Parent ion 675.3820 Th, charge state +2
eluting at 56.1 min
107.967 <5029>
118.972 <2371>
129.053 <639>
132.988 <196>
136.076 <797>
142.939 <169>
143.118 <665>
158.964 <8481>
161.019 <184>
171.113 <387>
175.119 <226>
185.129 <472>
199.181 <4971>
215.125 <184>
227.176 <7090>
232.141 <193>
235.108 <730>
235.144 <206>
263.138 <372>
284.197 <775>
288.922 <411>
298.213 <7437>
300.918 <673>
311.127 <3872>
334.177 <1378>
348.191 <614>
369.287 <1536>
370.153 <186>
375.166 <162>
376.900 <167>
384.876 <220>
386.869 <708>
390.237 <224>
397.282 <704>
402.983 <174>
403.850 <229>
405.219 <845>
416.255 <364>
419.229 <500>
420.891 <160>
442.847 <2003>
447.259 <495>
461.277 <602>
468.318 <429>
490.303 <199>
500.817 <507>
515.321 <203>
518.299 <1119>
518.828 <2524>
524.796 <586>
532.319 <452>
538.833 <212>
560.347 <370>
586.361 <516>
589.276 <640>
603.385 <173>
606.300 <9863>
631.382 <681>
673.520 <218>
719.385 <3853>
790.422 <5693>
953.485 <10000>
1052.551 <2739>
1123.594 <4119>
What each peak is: 136.076 Imm-Y; 143.118 int AV-CO; 171.113 int AV; 175.119 y1; 185.129 int LA; 199.181 a2; 227.176 b2; 232.141 y2; 235.108 int YA; 235.144 int VY-CO; 263.138 int VY; 284.197 int LAV; 298.213 b3; 334.177 int AVY; 348.191 int YAL; 369.287 a4; 375.166 int PSW(kyn); 397.282 b4; 447.259 int LAVY; 560.347 b5; 589.276 y5-NH3; 603.385 a6; 606.300 y5; 631.382 b6; 719.385 y6; 790.422 y7; 953.485 y8; 1052.551 y9; 1123.594 y10
Best hit: LLAVYALPSW(kyn)GR (85%)
Modified residues: oxidation to kynurenine on W10
Chemical formula: C64H100N16O16
Monoisotopic mass: 1348.7503 Da
Error: -0.6 ppm
Bond coverage: 8 of 11
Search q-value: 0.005
Protein match: E3 ubiquitin-protein ligase RNF31 (RNF31, Q96EP0)
Species: Homo sapiens
Observed mass: 1348.749 Da
Order not fixed by the main ion series: P8-W10

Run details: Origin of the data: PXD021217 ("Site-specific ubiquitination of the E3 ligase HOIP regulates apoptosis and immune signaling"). Organism of origin: Homo sapiens. Recorded for this sample: strain: HEK293T; material: cells; extract: GST-linear TUBE pulldown, in-gel tryptic digest. The sample was digested using trypsin. Fragment spectra were generated by HCD and measured on Q Exactive.